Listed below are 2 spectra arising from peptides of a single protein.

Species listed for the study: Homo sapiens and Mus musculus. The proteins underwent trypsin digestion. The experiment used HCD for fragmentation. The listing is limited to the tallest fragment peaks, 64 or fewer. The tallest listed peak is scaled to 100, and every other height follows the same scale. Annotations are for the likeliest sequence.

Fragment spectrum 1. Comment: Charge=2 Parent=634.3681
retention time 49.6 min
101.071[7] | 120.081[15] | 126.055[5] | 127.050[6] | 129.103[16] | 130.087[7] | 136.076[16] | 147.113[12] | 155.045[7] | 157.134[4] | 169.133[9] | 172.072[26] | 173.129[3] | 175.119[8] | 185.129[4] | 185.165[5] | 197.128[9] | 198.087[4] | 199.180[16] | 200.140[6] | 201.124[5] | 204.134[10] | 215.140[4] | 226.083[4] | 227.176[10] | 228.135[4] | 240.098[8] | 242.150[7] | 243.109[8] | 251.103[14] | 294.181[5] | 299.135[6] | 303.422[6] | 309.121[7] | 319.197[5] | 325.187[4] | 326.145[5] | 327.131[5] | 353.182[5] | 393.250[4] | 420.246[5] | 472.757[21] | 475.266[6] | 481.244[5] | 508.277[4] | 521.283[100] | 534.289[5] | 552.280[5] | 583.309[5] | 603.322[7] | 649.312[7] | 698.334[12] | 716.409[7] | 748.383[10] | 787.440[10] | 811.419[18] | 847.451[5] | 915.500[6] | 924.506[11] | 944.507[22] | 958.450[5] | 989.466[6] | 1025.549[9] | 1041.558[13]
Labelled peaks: 101.07 imm Q, 129.10 y1-H2O, 130.09 y1-NH3, 147.11 y1, 199.18 a2, 204.13 y2, 227.18 b2, 294.18 internal PPV, 393.25 internal PPVV, 472.76 y9++, 508.28 internal PPVVD, 521.28 y10++, 534.29 y5, 649.31 y6, 748.38 y7, 847.45 y8, 944.51 y9, 1041.56 y10
Suggested sequence: LLPPVVDTTQGK (confidence 0.99)

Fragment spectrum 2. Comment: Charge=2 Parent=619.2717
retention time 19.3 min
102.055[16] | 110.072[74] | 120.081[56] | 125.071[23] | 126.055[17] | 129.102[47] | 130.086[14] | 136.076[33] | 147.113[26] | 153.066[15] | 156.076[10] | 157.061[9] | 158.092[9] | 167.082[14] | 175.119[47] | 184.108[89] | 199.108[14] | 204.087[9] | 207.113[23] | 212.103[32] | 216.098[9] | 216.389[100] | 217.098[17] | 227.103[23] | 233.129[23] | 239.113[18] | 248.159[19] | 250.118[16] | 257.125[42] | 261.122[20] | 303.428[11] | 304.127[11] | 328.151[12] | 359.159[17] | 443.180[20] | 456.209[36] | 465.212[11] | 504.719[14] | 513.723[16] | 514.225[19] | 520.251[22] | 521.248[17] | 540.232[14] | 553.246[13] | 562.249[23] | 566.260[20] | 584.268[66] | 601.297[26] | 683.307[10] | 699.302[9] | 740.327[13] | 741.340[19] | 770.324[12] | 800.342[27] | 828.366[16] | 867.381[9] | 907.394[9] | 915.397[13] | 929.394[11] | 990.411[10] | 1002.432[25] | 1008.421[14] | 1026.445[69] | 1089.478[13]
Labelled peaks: 102.06 y1-H2O, 110.07 imm H, 184.11 a2, 212.10 b2, 239.11 y2-H2O, 257.13 y2, 328.15 internal PET, 443.18 internal PETD, 465.21 internal PTEH, 504.72 y9-H2O++, 513.72 y9++, 514.23 y9++ 13C, 540.23 internal PPETD, 553.25 y10-H2O++, 562.25 y10++, 566.26 y5-H2O, 584.27 y5, 699.30 y6, 800.34 y7, 929.39 y8, 1008.42 y9-H2O, 1026.45 y9
Suggested sequence: NPPETDPTEHT (confidence 0.99)

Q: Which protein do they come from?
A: Carboxylesterase 1C (Ces1c, P23953, Mus musculus).

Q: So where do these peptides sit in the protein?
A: LLPPVVDTTQGK (21-32), NPPETDPTEHT (541-551).

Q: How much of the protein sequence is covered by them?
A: 23/554 residues (4%).